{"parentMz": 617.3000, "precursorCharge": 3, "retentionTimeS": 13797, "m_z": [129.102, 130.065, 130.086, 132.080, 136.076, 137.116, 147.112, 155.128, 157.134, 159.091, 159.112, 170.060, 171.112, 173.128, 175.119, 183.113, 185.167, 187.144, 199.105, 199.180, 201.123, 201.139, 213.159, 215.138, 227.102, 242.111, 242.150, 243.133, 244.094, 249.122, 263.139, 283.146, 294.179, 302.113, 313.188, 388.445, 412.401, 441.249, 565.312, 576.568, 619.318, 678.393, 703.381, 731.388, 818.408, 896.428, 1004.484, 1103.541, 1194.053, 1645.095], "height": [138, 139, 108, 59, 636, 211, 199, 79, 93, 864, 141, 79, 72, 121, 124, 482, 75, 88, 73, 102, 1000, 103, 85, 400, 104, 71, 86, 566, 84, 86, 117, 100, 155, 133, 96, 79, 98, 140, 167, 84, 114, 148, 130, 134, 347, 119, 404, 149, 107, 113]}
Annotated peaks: 147.112 y1 | 294.179 y2 | 441.249 y3 | 703.381 y5 | 818.408 y6 | 1004.484 y7 | 1103.541 y8 | 129.102 y1-H2O | 130.086 y1-NH3 | 136.076 Y immonium | 159.091 W immonium
Best hit: QQ[+0.9840]MTKEVWDYVFFK
ID confidence: low
Lower-ranked matches: Q[+0.9840]QMTKEVWDYVFFK (low); QQMTKEVWDYVFFK isolated at M+1 (very low)
Protein's organism: Homo sapiens
Neutral mass: 1848.878 Da

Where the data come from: Taxonomy: Homo sapiens. The sample: material: ectopic endometriotic stromal cells; method: SILAC spike-in standard, Q Exactive LC-MS/MS. Ion dissociation was performed by HCD.